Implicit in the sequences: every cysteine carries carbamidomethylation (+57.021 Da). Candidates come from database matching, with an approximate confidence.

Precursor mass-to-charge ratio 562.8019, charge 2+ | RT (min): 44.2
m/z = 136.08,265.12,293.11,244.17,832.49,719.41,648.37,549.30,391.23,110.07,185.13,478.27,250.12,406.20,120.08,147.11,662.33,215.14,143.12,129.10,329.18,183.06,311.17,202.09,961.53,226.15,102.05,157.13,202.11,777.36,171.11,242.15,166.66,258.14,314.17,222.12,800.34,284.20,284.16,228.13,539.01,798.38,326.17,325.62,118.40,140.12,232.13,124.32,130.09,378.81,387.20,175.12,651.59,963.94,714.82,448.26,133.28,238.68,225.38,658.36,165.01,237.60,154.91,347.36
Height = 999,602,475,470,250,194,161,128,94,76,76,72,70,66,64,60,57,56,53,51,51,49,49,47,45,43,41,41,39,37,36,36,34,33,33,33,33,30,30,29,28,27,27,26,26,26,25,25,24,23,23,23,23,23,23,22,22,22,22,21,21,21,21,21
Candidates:
1) YELAVASFPK 99%
Modifications: none | Molecular formula: C54H81N11O15 | Precursor error: -1.9 ppm | Explained intensity: 78% | Cleavages seen: 9 of 9 | Source protein: Cytochrome c oxidase subunit 7A2, mitochondrial (COX7A2, P14406) | Location: 71-80 | Species: Homo sapiens | Observed mass: 1123.589 Da
Identified fragments:
102.05  immonium E
120.08  immonium F
129.10  y1-H2O
130.09  y1-NH3
136.08  immonium Y
143.12  internal AV-CO
147.11  y1
157.13  internal LA-CO
171.11  internal AV
185.13  internal LA
226.15  y2-H2O
242.15  internal AVA
244.17  y2
258.14  internal VAS
265.12  a2
284.20  internal LAV
293.11  b2
314.17  internal ELA
329.18  internal AVAS
391.23  y3
406.20  b3
478.27  y4
549.30  y5
648.37  y6
719.41  y7
832.49  y8
961.53  y9

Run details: The material is from Homo sapiens. Recorded for this sample: clinical group: histologically normal; time: adult; material: liver; extract: basic reversed-phase peptide fractionation; method: basic reversed-phase fractionation, LTQ Orbitrap Velos; fraction: 24. Fragmentation was carried out by HCD.